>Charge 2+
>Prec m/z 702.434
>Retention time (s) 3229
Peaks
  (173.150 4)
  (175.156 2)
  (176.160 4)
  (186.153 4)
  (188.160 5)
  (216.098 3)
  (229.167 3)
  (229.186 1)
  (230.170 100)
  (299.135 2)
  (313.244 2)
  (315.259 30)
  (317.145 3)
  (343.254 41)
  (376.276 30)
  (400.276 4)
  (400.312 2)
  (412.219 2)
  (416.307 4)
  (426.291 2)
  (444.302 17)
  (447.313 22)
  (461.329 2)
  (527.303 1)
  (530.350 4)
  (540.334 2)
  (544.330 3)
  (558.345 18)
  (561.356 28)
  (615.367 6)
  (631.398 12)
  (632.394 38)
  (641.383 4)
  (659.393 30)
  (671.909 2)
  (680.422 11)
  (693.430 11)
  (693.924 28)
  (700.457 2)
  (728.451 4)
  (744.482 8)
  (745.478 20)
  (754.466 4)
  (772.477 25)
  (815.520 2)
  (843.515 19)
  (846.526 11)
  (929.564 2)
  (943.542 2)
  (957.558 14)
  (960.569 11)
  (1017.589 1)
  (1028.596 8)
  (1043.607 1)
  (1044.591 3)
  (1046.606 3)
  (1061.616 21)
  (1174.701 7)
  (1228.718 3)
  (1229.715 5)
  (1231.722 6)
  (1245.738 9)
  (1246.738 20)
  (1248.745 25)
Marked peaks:
ion	m/z
y1 +K[TMT6plex]	376.276
y2 +A	447.313
y3 +N	561.356
y4 +A	632.394
y5 +L	745.478
y6 +T	846.526
y7 +N	960.569
y8 +T	1061.616
b1 +[TMT6plex]-L	343.254
b2 +T	444.302
b3 +N	558.345
b4 +T	659.393
b5 +L	772.477
b6 +A	843.515
b7 +N	957.558
b8 +A	1028.596
y3-NH3	544.330
y4-NH3	615.367
y5-NH3	728.451
y7-NH3	943.542
y8-H2O	1043.607
y8-NH3	1044.591
b2-H2O	426.291
b3-H2O	540.334
b4-H2O	641.383
b5-H2O	754.466
a1	315.259
a2	416.307
a3	530.350
a4	631.398
a5	744.482
a6	815.520
a7	929.564
precursor-H2O++	693.430
precursor-NH3++	693.924
internal TN	216.098
internal TNT-H2O	299.135
internal TNT	317.145
tag ion	230.170
Top candidate: [TMT6plex]-LTNTLANAK[TMT6plex]
P(correct): 99%
Chemical formula: C56[13C]8H112N14[15N]2O18
Calculated monoisotopic mass: 1402.8550 Da
Matched intensity: 82%
Cleavages seen: 8 of 8
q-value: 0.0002

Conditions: The sample was sourced from Drosophila melanogaster. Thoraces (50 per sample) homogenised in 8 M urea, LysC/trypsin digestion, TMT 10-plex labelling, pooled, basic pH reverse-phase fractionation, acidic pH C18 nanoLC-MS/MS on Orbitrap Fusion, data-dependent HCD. Sample conditions: run type: fraction series; strain: w1118; material: thorax (skeletal muscle), male; mixed conditions: age 1 week and 8 weeks; fraction: 5. Enzyme used for proteolysis: trypsin. Fragmentation by HCD; spectra measured on Orbitrap Fusion.